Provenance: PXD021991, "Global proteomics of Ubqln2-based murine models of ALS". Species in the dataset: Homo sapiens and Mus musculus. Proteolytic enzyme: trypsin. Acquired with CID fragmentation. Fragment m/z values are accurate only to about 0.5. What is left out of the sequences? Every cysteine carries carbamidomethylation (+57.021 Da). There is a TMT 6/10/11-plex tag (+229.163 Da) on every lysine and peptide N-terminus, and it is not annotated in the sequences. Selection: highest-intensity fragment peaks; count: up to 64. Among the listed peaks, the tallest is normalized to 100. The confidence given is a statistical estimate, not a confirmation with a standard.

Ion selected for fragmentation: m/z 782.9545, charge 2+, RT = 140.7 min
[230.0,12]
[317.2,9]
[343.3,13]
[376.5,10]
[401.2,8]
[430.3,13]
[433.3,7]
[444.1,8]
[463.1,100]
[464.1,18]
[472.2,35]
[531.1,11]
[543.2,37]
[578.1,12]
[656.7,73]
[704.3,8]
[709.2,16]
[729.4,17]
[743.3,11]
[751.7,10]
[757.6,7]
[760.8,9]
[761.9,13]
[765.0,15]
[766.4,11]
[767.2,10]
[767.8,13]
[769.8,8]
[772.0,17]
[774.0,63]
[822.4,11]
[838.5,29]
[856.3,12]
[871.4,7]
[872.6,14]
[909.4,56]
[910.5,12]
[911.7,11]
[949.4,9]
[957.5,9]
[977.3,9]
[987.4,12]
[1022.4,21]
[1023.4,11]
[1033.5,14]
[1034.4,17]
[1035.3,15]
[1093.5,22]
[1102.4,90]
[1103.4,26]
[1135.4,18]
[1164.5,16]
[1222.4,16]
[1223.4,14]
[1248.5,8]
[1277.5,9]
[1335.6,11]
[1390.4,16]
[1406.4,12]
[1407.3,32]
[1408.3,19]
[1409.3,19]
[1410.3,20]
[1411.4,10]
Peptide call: LEAISIMDSK (0.99)
Modifications: only the fixed ones
Chemical formula: C63[13C]8H123N13[15N]2O21S
Source protein: Valine--tRNA ligase (Vars1, Q9Z1Q9)
Residues: 608-617
Organism: Mus musculus
Measured neutral mass: 1563.894 Da
Ions assigned: a2 at 444.1 | y2 at 463.1 | y2 isotope at 464.1 | b2 at 472.2 | b3 at 543.2 | y3 at 578.1 | y4 at 709.2 | b5 at 743.3 | precursor-H2O++ at 774.0 | y5 at 822.4 | b6 at 856.3 | y6 at 909.4 | y6 isotope at 910.5 | b7 at 987.4 | y7 at 1022.4 | y7 isotope at 1023.4 | y8 at 1093.5 | b8 at 1102.4 | b8 isotope at 1103.4 | y9 at 1222.4 | y9 isotope at 1223.4